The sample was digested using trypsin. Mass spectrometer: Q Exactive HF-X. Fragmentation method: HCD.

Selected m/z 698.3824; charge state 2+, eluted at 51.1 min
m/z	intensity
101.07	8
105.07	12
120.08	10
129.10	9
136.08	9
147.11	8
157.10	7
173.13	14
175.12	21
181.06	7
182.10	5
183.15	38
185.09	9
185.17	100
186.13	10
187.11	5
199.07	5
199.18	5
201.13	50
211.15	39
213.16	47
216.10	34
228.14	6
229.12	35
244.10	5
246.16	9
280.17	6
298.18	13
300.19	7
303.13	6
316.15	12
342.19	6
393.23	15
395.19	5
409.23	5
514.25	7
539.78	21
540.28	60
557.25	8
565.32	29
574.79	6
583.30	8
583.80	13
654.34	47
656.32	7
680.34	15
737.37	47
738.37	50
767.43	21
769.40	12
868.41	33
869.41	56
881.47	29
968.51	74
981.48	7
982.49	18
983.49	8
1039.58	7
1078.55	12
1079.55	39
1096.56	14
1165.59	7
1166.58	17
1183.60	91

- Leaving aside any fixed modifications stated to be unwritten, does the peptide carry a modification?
  No, none.

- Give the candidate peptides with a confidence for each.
  LVSQSNINFFAR (prob. 99%)

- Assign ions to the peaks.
  101.07 immonium Q, 120.08 immonium F, 175.12 y1, 185.17 a2, 187.11 int. VS, 213.16 b2, 216.10 int. SQ, 228.14 int. NI, 246.16 y2, 300.19 b3, 303.13 int. SQS, 393.23 y3, 539.78 y9-H2O^2, 583.30 y10-H2O^2, 583.80 y10-NH3^2, 654.34 y5, 767.43 y6, 881.47 y7, 968.51 y8, 1078.55 y9-H2O, 1079.55 y9-NH3, 1096.56 y9, 1165.59 y10-H2O, 1166.58 y10-NH3, 1183.60 y10

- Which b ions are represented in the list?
  b2 and b3.